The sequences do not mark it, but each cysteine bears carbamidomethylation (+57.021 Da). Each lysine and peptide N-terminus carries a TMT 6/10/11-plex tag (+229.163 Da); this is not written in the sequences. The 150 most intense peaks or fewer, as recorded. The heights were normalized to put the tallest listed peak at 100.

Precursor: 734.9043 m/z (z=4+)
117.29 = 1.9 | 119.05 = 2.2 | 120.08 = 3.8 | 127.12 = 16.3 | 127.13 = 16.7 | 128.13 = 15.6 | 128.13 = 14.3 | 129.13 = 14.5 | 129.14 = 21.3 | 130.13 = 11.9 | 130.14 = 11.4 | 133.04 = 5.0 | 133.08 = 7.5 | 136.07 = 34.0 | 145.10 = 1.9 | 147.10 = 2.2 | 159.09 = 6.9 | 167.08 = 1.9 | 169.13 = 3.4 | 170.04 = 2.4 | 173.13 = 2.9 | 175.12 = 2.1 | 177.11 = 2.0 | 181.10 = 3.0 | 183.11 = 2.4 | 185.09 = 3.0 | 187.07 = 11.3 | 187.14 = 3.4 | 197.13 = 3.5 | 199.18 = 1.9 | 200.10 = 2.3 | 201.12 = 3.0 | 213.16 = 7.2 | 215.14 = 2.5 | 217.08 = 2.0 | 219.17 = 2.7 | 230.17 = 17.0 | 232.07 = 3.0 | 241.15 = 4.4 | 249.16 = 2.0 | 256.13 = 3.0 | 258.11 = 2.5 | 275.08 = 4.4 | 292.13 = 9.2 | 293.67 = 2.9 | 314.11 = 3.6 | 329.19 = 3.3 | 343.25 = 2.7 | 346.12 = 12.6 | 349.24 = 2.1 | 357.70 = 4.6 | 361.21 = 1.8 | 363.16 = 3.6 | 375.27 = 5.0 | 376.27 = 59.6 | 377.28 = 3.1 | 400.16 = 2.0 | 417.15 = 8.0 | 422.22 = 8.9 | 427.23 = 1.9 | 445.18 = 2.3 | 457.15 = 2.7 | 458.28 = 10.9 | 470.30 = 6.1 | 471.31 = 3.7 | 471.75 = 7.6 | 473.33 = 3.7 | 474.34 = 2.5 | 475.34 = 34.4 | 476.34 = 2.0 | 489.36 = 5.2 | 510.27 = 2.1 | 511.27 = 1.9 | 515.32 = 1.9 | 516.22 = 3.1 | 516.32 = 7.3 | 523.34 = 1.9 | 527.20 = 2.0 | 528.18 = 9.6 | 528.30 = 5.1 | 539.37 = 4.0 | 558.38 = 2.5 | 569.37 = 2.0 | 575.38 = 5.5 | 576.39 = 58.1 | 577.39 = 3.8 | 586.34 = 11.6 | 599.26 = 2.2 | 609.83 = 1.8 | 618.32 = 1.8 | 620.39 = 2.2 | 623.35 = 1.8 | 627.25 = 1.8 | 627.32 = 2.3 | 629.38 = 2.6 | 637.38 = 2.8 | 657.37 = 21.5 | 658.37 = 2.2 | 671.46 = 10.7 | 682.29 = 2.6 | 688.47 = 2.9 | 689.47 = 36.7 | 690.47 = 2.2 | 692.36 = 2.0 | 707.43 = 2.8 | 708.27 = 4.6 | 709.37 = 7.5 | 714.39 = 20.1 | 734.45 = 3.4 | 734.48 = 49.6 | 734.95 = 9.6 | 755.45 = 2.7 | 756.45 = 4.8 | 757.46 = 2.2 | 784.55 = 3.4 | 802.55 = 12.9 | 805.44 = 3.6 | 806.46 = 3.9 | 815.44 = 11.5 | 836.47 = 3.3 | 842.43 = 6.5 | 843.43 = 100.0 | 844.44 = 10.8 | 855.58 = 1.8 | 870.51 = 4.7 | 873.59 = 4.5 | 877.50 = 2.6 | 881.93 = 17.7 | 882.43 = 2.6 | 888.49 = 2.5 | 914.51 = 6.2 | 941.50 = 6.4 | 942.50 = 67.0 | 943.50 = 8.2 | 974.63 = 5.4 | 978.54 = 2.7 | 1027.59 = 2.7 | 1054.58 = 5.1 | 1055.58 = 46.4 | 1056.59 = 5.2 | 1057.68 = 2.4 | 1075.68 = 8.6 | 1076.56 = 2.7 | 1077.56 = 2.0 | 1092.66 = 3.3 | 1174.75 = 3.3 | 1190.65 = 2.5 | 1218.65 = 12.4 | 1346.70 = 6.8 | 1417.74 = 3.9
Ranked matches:
  LDQAGEVLYQACNAVTTAILTVK, 99%
Elemental formula: C124[13C]8H220N30[15N]2O40S; Theoretical neutral mass: 2935.6094 Da; Precursor mass error: -7.3 ppm; Matched intensity: 71%; Bonds covered: 20 of 22; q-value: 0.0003; Stretches of unproven order: C12-A14
Peak assignments:
- 127.12: tag reporter
- 127.13: tag reporter
- 128.13: tag reporter
- 128.13: tag reporter
- 129.13: tag reporter
- 129.14: tag reporter
- 130.13: tag reporter
- 130.14: tag reporter
- 133.04: imm(C(cam))
- 136.07: imm(Y)
- 173.13: int VT-CO
- 183.11: int VT-H2O
- 187.07: int GE
- 187.14: int LT-CO
- 197.13: int LT-H2O
- 200.10: int QA
- 201.12: int VT
- 213.16: int VL
- 215.14: int LT
- 230.17: tag ion
- 232.07: int AC
- 258.11: int AGE
- 275.08: int CN
- 292.13: int YQ
- 343.25: b1
- 346.12: int ACN
- 363.16: int YQA
- 376.27: y1
- 377.28: y1 M+1
- 417.15: int ACNA
- 445.18: int CNAV
- 458.28: b2
- 475.34: y2
- 476.34: y2 M+1
- 558.38: y3-H2O
- 576.39: y3
- 577.39: y3 M+1
- 586.34: b3
- 629.38: a4
- 657.37: b4
- 658.37: b4 M+1
- 671.46: y4-H2O
- 689.47: y4
- 690.47: y4 M+1
- 714.39: b5
- 784.55: y5-H2O
- 802.55: y5
- 815.44: a6
- 843.43: b6
- 844.44: b6 M+1
- 855.58: y6-H2O
- 873.59: y6
- 914.51: a7
- 942.50: b7
- 943.50: b7 M+1
- 974.63: y7
- 1027.59: a8
- 1055.58: b8
- 1056.59: b8 M+1
- 1057.68: y8-H2O
- 1075.68: y8
- 1174.75: y9
- 1190.65: a9
- 1218.65: b9
- 1346.70: b10
- 1417.74: b11

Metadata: Proteolysis: trypsin. The experiment used HCD for fragmentation.